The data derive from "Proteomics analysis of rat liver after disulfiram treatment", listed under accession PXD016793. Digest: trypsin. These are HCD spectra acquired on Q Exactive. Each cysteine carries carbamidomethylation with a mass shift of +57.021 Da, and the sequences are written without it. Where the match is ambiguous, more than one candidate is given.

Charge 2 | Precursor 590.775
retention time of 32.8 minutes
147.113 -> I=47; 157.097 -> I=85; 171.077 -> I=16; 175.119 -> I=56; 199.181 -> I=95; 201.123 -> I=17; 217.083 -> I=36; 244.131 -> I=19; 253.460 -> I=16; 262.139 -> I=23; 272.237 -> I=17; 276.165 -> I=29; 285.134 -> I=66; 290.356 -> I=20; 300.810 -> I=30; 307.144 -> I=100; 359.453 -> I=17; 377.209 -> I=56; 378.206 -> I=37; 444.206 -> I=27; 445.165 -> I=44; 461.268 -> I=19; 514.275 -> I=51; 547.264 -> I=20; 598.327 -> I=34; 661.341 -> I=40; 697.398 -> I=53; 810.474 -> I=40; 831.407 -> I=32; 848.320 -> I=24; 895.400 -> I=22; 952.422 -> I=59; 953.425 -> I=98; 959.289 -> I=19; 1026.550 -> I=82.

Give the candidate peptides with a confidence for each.
VGESM[+15.9949]FHTTR (prob. 0.99)

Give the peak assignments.
175.119: y1; 276.165: y2; 377.209: y3; 514.275: y4; 661.341: y5; 895.400: y7; 157.097: b2; 831.407: y7-CH4SO

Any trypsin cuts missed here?
Missed sites: 0.

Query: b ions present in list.
b2.